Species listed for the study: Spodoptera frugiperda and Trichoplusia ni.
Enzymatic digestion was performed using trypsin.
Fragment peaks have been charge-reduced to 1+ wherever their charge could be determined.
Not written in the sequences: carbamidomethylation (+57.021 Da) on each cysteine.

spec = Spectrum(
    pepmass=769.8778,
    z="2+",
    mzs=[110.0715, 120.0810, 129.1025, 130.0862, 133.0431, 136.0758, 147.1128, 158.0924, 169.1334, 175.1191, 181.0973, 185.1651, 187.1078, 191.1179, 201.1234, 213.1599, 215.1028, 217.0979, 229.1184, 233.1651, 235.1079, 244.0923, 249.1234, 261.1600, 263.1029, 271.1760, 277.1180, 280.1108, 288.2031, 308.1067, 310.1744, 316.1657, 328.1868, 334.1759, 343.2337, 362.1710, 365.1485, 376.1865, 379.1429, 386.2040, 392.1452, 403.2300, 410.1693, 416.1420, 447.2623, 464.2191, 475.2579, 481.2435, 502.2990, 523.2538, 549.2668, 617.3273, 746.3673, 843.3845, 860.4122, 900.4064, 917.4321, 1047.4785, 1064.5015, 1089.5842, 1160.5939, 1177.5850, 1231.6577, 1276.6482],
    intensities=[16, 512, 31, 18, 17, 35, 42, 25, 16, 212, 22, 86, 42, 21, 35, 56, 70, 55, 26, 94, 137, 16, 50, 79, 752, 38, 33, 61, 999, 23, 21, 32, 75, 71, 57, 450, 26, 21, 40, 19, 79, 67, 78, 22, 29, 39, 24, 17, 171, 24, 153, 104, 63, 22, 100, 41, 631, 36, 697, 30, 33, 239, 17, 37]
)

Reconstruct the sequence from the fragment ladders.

The precursor is at m/z 769.8778, its charge is 2+, and its neutral mass is 1537.741 Da.

Start at 19.018 (water plus a proton) and follow the y series from the C-terminus:
y1 175.1191: +156.1013 = R
y2 288.2031: +113.0840 = L/I
y3 403.2300: +115.0269 = D
y4 502.2990: +99.0690 = V
y5 617.3273: +115.0283 = D
y6 746.3673: +129.0400 = E
y7 860.4122: +114.0449 = N
y8 917.4321: +57.0199 = G
y9 1064.5015: +147.0694 = F
y10 1177.5850: +113.0835 = L/I
y11 1276.6482: +99.0632 = V
Interval from the last y ion to the full peptide (MH+): 262.10 = possibly D + F, or M + M (order not shown)

Start at 1.007 (a proton) and follow the b series from the N-terminus:
b2 263.1029: +262.0956 = possibly D + F, or M + M (order not shown)
b3 362.1710: +99.0681 = V
b4 475.2579: +113.0869 = L/I

Together the steps give {262.0956}VLFGNEDVDLR, with each open stretch written as its mass. L = Leu or Ile.

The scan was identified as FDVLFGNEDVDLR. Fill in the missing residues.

262.0956 Da is FD, whose residues add up to 262.095.
The peptide's calculated mass is 1537.741 Da.

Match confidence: secure, 99%
Assignments:
* 288.2031 = y2
* 263.1029 = b2
* 1064.5015 = y9
* 917.4321 = y8
* 120.0810 = Imm-F
* 362.1710 = b3
* 1177.5850 = y10
* 175.1191 = y1
* 502.2990 = y4
* 235.1079 = a2
* 617.3273 = y5
* 860.4122 = y7
* 233.1651 = int LF-CO
* 185.1651 = int VL-CO
* 261.1600 = int LF
* 328.1868 = int DVL
* 334.1759 = a3
* 215.1028 = int DV
* 403.2300 = y3
* 746.3673 = y6
* 213.1599 = int VL
* 187.1078 = int DV-CO
* 900.4064 = y8-NH3
* 271.1760 = y2-NH3
* 1276.6482 = y11
* 1047.4785 = y9-NH3
* 201.1234 = int DL-CO
* 447.2623 = a4
* 229.1184 = int DL
* 158.0924 = y1-NH3
* 475.2579 = b4
* 843.3845 = y7-NH3
* 416.1420 = int GNED
* 386.2040 = y3-NH3
* 244.0923 = int NE